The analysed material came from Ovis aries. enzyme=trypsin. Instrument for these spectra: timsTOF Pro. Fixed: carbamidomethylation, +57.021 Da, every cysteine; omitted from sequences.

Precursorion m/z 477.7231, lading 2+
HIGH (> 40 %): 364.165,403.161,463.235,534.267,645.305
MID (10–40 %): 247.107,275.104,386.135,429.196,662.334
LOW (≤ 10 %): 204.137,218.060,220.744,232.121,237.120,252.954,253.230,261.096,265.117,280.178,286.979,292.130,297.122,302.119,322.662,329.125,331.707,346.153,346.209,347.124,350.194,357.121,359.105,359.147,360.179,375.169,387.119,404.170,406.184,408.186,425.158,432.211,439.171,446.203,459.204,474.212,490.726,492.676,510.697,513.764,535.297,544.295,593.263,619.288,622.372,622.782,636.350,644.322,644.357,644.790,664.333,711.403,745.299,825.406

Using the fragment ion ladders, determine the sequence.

Precursor m/z = 477.7231, charge = 2+, neutral mass = 953.432 Da.

y ladder, starting at 19.018 for water plus a proton, read from the C-terminus:
y2 204.137: +185.119 = a gap that fits G + K (order open)
y3 364.165: +160.028 = C(+57.02)
y4 463.235: +99.070 = V
y5 534.267: +71.032 = A
y6 662.334: +128.067 = Q
y7 825.406: +163.072 = Y
Last y ion to whole peptide (MH+): 129.03 = E

Sequence with mass gaps: EYQAVC<gap 185.119>.

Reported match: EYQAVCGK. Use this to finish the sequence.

- GK: calculated 185.116, observed 185.119
Peptide mass: 953.428 Da (calculated).

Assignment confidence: 0.99
Marked peaks: y(2) = 204.137, int(CG) = 218.060, y(4)++ = 232.121, a(2) = 265.117, b(2)-H2O = 275.104, int(YQ) = 292.130, y(3)-H2O = 346.153, y(3) = 364.165, b(3)-H2O = 403.161, y(4)-NH3 = 446.203, int(QAVC) = 459.204, y(4) = 463.235, y(5) = 534.267, y(6)-NH3 = 645.305, y(6) = 662.334, y(7) = 825.406